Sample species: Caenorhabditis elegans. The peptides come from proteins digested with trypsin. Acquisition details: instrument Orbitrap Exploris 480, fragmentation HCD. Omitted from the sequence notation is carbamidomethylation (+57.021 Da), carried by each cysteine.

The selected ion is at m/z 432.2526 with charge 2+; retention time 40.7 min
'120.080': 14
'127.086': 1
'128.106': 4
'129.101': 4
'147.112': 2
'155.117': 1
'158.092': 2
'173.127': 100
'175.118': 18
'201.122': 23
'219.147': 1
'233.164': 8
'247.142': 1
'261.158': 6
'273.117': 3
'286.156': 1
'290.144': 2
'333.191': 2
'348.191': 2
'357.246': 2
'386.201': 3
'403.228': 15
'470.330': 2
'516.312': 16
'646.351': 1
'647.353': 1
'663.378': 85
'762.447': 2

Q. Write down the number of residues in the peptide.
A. It contains 7 residues.

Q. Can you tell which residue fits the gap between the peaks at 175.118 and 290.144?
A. Gap 115.026: aspartate (D), residue mass 115.027.

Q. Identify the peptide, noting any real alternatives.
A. TVFLLDR, 90% / TVFILDR, 10%
The sequence fits with Ile and with Leu.

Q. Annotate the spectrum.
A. 173.127 -> a2, 663.378 -> y5, 201.122 -> b2, 175.118 -> y1, 516.312 -> y4, 403.228 -> y3, 120.080 -> imm. F, 233.164 -> FL-CO internal, 261.158 -> FL internal, 273.117 -> y2-NH3, 386.201 -> y3-NH3, 348.191 -> b3, 290.144 -> y2, 762.447 -> y6, 158.092 -> y1-NH3, 219.147 -> VF-CO internal, 247.142 -> VF internal, 646.351 -> y5-NH3

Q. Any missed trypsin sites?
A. No missed sites.

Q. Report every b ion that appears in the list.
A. b2 and b3.

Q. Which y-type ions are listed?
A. y1, y2, y3, y4, y5 and y6.

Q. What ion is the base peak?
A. Peak m/z 173.127 -> a2: the first 2 residues (TV), charge 1+, minus CO.